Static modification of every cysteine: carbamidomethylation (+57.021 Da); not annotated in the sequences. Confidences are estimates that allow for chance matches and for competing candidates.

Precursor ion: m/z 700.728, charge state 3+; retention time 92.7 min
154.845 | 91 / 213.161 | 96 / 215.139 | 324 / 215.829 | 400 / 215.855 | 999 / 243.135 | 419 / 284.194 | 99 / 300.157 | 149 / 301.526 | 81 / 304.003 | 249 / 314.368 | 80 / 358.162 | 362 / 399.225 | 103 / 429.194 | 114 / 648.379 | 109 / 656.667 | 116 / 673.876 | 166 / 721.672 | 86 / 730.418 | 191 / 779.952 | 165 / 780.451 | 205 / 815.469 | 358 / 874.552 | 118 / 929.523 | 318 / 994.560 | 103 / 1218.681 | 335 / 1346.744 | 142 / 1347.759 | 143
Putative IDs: {"IEDIAVIQGDTALITRPFK": "99%"}
Monoisotopic mass: 2099.1627 Da | Explained intensity: 60% | Bond coverage: 9 of 18 | Taxon: Danio rerio | Order not fixed by the main ion series: I1-E2, G9-A12, T15-K19
Identified fragments: 213.161 VI internal, 215.139 a2, 243.135 b2, 300.157 DIA internal, 358.162 b3, 399.225 DIAV internal, 648.379 y5, 673.876 y12++, 730.418 y13++, 779.952 y14++, 780.451 y14++ 13C, 815.469 y15++, 874.552 y7, 929.523 y17++, 1218.681 y11, 1346.744 y12, 1347.759 y12 13C

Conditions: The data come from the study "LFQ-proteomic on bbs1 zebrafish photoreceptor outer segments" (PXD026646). Organism of origin: Danio rerio. Sample details: material: photoreceptor outer segments (retina); genotype: bbs1 knockout; time: adult, 5 months; extract: sucrose gradient enriched outer segments. Digestion of the proteins employed trypsin. MS2 spectra: HCD, acquired on Q Exactive HF.